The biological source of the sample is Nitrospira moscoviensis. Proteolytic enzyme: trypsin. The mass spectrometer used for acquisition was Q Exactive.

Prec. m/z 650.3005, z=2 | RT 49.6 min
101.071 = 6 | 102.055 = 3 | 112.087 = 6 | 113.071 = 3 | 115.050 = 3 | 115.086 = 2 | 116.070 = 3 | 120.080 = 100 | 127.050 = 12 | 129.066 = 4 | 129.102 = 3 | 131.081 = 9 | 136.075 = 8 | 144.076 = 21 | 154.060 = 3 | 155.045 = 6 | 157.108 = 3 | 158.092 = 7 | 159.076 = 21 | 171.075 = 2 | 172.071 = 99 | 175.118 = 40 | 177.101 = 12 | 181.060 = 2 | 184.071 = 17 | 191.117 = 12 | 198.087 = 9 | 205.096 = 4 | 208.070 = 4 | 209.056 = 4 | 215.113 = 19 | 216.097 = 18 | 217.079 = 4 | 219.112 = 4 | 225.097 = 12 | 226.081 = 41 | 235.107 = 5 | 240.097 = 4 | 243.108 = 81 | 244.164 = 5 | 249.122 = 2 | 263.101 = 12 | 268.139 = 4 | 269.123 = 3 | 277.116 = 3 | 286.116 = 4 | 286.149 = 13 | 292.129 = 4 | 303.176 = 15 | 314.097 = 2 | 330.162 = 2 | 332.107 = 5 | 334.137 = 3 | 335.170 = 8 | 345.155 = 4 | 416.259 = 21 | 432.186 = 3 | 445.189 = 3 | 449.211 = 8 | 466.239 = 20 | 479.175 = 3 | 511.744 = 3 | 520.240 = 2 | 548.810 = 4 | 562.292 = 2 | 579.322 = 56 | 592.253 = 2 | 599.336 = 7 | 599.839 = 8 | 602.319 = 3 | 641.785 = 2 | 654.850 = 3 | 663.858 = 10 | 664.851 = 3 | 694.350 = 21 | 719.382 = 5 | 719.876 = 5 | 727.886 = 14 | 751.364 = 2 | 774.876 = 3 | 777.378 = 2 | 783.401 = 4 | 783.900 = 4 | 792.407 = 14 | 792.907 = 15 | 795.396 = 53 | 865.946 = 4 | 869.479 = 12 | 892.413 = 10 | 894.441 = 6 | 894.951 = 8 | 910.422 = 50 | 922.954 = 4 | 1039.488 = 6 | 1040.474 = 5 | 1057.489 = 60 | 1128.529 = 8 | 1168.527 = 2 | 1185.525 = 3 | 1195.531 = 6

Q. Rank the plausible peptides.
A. NGAFDTDLYQR, firm

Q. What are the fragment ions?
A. 175.118 y1, 303.176 y2, 466.239 y3, 579.322 y4, 694.350 y5, 795.396 y6, 910.422 y7, 1057.489 y8, 1128.529 y9, 172.071 b2, 243.108 b3, 157.108 y1-H2O, 158.092 y1-NH3, 286.149 y2-NH3, 449.211 y3-NH3, 562.292 y4-NH3, 777.378 y6-H2O, 892.413 y7-H2O, 1039.488 y8-H2O, 520.240 y8-H2O²⁺, 1168.527 y10-NH3, 154.060 b2-H2O, 155.045 b2-NH3, 225.097 b3-H2O, 226.081 b3-NH3, 144.076 a2, 215.113 a3, 641.785 p-NH3²⁺, 129.066 int. GA, 191.117 int. AF-CO, 217.079 int. DT, 219.112 int. AF, 235.107 int. FD-CO, 263.101 int. FD, 292.129 int. YQ, 314.097 int. DTD-H2O, 330.162 int. TDL, 332.107 int. DTD, 334.137 int. AFD, 445.189 int. DTDL, 479.175 int. FDTD, 101.071 Q immonium, 112.087 R-NH3 immonium, 120.080 F immonium, 136.075 Y immonium
Probable co-eluting peptide: TGGFEQETARPAVADLAGR, 3+, precursor 649.33. Ions: 159.076 b2, 216.097 b3, 416.259 y4, 602.319 y6, 869.479 y9